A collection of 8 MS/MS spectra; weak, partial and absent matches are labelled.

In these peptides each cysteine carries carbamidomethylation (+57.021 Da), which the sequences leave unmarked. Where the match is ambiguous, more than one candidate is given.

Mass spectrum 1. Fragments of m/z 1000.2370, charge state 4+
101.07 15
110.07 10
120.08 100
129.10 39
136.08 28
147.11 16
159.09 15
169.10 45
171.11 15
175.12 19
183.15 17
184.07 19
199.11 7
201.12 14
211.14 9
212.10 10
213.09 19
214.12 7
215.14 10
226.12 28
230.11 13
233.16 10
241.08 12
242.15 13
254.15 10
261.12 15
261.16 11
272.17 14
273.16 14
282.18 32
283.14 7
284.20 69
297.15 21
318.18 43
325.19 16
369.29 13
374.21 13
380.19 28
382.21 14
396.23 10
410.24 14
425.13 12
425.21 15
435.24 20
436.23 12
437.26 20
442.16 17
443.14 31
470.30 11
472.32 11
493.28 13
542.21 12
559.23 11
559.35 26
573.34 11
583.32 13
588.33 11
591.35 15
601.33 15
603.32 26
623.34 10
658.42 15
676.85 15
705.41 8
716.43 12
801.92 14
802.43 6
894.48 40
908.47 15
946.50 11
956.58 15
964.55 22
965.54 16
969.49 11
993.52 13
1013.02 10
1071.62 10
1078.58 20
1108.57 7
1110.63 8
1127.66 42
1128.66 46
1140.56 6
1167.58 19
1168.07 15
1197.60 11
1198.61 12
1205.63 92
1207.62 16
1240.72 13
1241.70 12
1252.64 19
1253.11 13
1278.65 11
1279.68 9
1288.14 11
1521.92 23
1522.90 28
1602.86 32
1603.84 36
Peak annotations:
101.07: a1
110.07: imm(H)
120.08: imm(F)
129.10: y1-18
136.08: imm(Y)
147.11: y1
201.12: y2-17
230.11: a2
241.08: b2-17
442.16: b4-18
443.14: b4-17
542.21: b5-17
559.23: b5
588.33: y5
716.43: y6
1167.58: y21^2
1252.64: y23^2
1288.14: y24^2
Hits:
1. QESDVGENFQSTVAAVASTAQHTASETYEQLKEQLAK at M+2: 0.50
2. QESDVGEN[+0.9840]FQSTVAAVASTAQHTASETYEQLKEQLAK at M+1: 0.05

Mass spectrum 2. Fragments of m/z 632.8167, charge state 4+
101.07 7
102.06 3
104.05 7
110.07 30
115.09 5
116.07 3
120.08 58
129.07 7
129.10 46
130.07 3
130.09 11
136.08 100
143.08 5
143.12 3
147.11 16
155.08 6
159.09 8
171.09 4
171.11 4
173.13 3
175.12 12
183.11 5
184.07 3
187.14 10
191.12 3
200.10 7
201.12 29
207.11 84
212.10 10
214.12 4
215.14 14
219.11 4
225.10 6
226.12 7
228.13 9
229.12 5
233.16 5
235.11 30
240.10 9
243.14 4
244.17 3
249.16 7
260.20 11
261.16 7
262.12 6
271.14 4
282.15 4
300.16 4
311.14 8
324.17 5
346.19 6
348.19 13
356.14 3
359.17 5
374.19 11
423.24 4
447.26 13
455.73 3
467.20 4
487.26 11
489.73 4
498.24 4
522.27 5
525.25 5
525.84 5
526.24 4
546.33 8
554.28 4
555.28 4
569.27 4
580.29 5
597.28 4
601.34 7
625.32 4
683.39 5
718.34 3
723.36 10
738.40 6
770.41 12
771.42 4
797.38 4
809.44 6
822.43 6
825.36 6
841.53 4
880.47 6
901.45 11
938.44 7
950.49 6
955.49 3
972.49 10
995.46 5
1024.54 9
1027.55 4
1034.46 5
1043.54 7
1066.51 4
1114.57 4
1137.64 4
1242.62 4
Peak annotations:
101.07: internal-GA-28
104.05: imm(M)
110.07: imm(H)
115.09: internal-AA-28
120.08: imm(F)
129.07: internal-GA
129.10: y1-18
130.09: y1-17
136.08: imm(Y)
143.08: internal-AA
143.12: internal-LG-28
147.11: y1
171.11: internal-LG
200.10: internal-GAA
207.11: a2
212.10: internal-PN
214.12: internal-AAA
225.10: internal-SH
228.13: internal-IN
235.11: b2
261.16: y2
262.12: internal-NF
324.17: internal-SHV
348.19: b3
356.14: internal-MSH
359.17: internal-PNF
423.24: internal-SHVV
447.26: y4
522.27: y10^2
546.33: y5
683.39: y6
770.41: y7
901.45: y8
972.49: y9
1043.54: y10
1114.57: y11
1242.62: y13
Hits:
1. AYINTNHPNFLGAAAAMSHVVSNK at M+1: 0.50
2. AYINTN[+0.9840]HPNFLGAAAAMSHVVSNK: 0.20
3. AYINTNHPN[+0.9840]FLGAAAAMSHVVSNK: 0.15
4. AYIN[+0.9840]TNHPNFLGAAAAMSHVVSNK: 0.15
Organism: Neurospora crassa

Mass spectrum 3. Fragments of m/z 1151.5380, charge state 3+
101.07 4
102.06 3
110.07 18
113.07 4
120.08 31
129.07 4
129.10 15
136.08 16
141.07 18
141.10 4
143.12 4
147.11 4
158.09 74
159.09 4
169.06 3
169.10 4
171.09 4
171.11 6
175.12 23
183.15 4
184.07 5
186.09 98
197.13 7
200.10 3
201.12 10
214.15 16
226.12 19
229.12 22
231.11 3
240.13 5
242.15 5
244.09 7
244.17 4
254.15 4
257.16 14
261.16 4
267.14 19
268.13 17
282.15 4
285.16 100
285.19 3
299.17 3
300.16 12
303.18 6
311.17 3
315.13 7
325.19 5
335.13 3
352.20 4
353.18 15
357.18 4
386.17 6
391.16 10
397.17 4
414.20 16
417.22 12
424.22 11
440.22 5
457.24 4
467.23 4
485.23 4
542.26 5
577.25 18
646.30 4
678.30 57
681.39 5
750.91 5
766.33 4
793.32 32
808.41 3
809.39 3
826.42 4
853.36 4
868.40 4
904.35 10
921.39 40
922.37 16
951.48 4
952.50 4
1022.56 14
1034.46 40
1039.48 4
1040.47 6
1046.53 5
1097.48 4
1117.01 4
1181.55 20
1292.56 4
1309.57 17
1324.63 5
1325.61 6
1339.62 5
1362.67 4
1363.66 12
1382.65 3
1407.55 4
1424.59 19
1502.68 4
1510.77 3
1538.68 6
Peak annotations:
101.07: imm(Q)
102.06: imm(E)
110.07: imm(H)
120.08: imm(F)
129.07: internal-AG
136.08: imm(Y)
143.12: internal-AV-28
158.09: a2
169.06: b2-17
171.11: internal-AV
175.12: y1
186.09: b2
201.12: internal-VE-28
214.15: internal-LQ-28
229.12: internal-VE
242.15: internal-LQ
244.09: internal-DQ
257.16: a3
261.16: internal-FL
267.14: b3-18
268.13: b3-17
282.15: internal-AVE-18
285.16: b3
300.16: internal-AVE
303.18: y2
335.13: internal-NGY
357.18: internal-IDQ
391.16: internal-DQF
397.17: y6^2
414.20: b4
417.22: y3
457.24: a5
467.23: b5-18
485.23: b5
542.26: b6
577.25: y4
646.30: y10-18^2
678.30: y5
793.32: y6
904.35: y7-17
921.39: y7
1034.46: y8
1117.01: y19-17^2
1181.55: y9
1292.56: y10-17
1309.57: y10
1324.63: y23^2
1339.62: b13
Hits:
1. NAVEAGFDGVEIHGANGYLIDQFLQDTCNQR at M+1: 0.85
2. NAVEAGFDGVEIHGAN[+0.9840]GYLIDQFLQDTCNQR: 0.15
Modified residues: only the fixed ones | Bonds covered: 17 of 30 | Organism: Neurospora crassa

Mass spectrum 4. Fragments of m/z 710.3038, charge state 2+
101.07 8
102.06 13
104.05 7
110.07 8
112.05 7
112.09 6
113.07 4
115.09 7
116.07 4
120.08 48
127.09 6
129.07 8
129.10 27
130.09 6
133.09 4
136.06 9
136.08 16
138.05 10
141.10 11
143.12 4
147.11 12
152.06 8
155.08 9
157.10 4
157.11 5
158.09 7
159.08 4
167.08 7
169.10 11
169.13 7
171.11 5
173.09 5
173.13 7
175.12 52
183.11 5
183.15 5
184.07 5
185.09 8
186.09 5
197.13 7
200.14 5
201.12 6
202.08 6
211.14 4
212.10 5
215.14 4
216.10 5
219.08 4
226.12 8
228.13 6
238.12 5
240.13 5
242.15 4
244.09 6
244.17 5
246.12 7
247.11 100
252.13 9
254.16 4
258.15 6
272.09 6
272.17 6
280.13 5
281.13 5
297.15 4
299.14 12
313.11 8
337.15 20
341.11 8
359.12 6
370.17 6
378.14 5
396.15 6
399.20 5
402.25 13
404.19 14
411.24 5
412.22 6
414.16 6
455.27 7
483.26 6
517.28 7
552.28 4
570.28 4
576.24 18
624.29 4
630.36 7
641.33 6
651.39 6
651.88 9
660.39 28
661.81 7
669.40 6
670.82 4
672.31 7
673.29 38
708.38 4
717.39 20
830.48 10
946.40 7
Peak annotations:
104.05: imm(M)
112.09: imm(R-17)
157.11: y1-18
158.09: y1-17
175.12: y1
272.09: b3-18
359.12: b4-98
402.25: y3
517.28: y4
630.36: y5
717.39: y6
830.48: y7
Hits:
1. SSDS[+79.9663]MLSIDLNR at M+2: 0.55
2. S[+79.9663]SDSMLSIDLNR at M+2: 0.20
3. SS[+79.9663]DSMLSIDLNR at M+2: 0.15
Organism: Neurospora crassa

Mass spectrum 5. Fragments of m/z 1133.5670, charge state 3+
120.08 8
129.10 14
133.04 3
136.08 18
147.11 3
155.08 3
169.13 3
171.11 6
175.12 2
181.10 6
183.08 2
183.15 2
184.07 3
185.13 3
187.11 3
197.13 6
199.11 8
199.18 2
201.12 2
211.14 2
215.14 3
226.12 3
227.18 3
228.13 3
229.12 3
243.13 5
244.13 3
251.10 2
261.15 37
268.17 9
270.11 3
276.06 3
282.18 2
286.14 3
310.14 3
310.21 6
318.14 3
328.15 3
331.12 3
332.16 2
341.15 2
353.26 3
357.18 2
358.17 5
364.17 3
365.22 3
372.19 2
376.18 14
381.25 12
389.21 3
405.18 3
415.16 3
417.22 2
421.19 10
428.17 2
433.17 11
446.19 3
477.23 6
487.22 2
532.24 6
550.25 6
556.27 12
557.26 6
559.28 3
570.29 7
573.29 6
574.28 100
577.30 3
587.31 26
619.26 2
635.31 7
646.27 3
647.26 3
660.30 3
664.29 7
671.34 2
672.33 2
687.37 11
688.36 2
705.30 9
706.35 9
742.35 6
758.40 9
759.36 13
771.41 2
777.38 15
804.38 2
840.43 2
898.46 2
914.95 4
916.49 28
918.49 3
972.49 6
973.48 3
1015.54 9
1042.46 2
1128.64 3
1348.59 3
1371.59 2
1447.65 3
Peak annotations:
120.08: imm(F)
129.10: y1-18
133.04: imm(C(cam))
147.11: y1
187.11: y2-17
331.12: b4
364.17: y3
421.19: y4
635.31: y6
705.30: b16-17^2
706.35: y7
916.49: y9
1015.54: y10
1128.64: y11
Hits:
1. GSDAANFEALHGGGAAADVESDIILVPIATIGCGK at M+2: 0.85
2. GSDAAN[+0.9840]FEALHGGGAAADVESDIILVPIATIGCGK at M+1: 0.05
Modified residues: only the fixed ones | Bonds covered: 9 of 34 | Organism: Neurospora crassa

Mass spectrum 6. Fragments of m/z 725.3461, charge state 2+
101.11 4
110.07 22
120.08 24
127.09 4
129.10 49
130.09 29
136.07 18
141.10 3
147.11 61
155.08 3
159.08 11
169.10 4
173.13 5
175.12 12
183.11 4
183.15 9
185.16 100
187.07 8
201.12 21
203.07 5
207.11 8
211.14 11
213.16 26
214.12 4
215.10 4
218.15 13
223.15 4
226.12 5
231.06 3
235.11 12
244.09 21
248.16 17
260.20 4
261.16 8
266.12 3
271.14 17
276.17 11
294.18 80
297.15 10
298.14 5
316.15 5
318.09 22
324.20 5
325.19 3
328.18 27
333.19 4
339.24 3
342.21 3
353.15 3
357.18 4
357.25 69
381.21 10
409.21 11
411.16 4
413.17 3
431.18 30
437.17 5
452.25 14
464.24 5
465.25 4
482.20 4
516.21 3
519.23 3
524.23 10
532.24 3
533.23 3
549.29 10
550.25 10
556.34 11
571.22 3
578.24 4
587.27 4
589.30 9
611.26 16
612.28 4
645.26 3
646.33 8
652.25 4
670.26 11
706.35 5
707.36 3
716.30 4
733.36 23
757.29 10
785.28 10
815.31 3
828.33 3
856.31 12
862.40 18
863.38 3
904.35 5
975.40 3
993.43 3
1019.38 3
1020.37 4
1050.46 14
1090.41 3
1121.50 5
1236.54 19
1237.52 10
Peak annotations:
101.11: imm(K)
110.07: imm(H)
129.10: y1-18
130.09: y1-17
136.07: imm(Y)
147.11: y1
185.16: a2
201.12: y2-17
213.16: b2
218.15: y2
244.09: internal-DAG
266.12: internal-GHA
328.18: b3
381.21: y3
411.16: internal-ESGH
452.25: y4
589.30: y5
646.33: y6
733.36: y7
862.40: y8
993.43: y9
1050.46: y10
1121.50: y11
1236.54: y12
Hits:
1. LVDAGMESGHAYAK at M+1: 0.99
Modified residues: none | Bonds covered: 12 of 13 | Organism: Neurospora crassa

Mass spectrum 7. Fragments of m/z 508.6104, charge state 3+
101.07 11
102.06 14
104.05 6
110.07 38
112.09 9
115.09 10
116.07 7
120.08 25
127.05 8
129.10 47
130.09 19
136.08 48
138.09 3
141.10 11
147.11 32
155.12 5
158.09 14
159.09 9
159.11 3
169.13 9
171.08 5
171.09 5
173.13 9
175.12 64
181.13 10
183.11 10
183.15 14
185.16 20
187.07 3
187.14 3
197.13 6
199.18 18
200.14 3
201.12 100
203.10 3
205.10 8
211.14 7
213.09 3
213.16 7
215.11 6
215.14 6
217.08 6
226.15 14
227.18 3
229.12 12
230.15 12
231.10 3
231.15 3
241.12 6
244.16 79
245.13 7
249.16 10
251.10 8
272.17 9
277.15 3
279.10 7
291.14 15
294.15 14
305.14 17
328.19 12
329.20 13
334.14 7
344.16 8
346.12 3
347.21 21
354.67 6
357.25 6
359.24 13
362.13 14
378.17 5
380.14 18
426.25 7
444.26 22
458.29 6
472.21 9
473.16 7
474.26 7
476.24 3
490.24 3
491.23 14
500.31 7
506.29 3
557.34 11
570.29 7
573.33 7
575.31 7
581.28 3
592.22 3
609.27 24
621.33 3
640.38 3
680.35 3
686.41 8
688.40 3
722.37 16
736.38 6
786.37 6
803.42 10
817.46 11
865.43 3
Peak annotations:
102.06: imm(E)
120.08: imm(F)
129.10: y1-18
130.09: y1-17
136.08: imm(Y)
147.11: y1
183.11: b2-17
200.14: b2
226.15: y2-18
244.16: y2
329.20: b3-18
346.12: internal-TED
347.21: b3
357.25: y3
362.13: internal-DYT-18
380.14: internal-DYT
426.25: b4-18
444.26: b4
458.29: y4
557.34: b5
640.38: b6-18
680.35: b12-17^2
736.38: y6
865.43: y7
Hits:
1. KAFPITEDYTIPK at M+1: 0.99
Modified residues: none | Bonds covered: 10 of 12 | Organism: Neurospora crassa

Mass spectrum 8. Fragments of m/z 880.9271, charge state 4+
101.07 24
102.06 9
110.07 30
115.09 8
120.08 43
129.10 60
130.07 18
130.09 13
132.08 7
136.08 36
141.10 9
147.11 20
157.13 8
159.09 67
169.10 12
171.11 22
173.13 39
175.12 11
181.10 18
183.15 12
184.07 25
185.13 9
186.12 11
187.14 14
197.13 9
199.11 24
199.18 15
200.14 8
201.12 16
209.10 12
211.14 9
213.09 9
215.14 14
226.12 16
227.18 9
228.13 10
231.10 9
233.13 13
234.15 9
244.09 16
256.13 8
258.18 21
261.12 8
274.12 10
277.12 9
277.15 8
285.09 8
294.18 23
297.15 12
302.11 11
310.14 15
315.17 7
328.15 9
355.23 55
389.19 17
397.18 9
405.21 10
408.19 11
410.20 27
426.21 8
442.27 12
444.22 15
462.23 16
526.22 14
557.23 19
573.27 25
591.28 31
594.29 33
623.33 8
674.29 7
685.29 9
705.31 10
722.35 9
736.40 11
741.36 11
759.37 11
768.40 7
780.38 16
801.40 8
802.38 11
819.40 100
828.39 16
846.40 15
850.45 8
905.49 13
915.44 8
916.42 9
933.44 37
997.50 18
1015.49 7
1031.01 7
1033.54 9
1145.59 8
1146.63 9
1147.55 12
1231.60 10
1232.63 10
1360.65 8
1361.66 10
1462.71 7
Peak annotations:
101.07: imm(Q)
102.06: a1
110.07: imm(H)
120.08: imm(F)
129.10: y1-18
130.09: y1-17
136.08: imm(Y)
141.10: internal-PA-28
147.11: y1
157.13: internal-AL-28
159.09: imm(W)
169.10: internal-PA
185.13: internal-AL
186.12: internal-GK
187.14: internal-LT-28
197.13: internal-LT-18
200.14: internal-LN-28
209.10: internal-AH
213.09: internal-TE-18
215.14: internal-LT
226.12: internal-PQ
228.13: internal-LN
231.10: internal-TE
244.09: internal-DQ
256.13: internal-PAS
274.12: internal-SW
277.15: y2-17
294.18: y2
297.15: b3-18
302.11: internal-WD
315.17: b3
405.21: y3-18
410.20: y7^2
444.22: b4-18
462.23: b4
526.22: internal-PQGNE
557.23: internal-PASWD
573.27: b5-18
591.28: b5
594.29: y5
705.31: y6-17
722.35: y6
741.36: b7-18
759.37: b7
819.40: y7
828.39: b8-18
846.40: b8
915.44: y8-18
916.42: y8-17
933.44: y8
1031.01: y18^2
Hits:
1. EGKFEPASWDQALTEIAHAYQTLNPQGNEFK at M+1: 0.80
2. EGKFEPASWDQ[+0.9840]ALTEIAHAYQTLNPQGNEFK: 0.05
Organism: Neurospora crassa

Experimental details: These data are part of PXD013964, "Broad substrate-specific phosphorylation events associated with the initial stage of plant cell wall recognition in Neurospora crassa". Sample organism: Neurospora crassa. The digesting enzyme was trypsin. What were the spectra measured on? Q Exactive.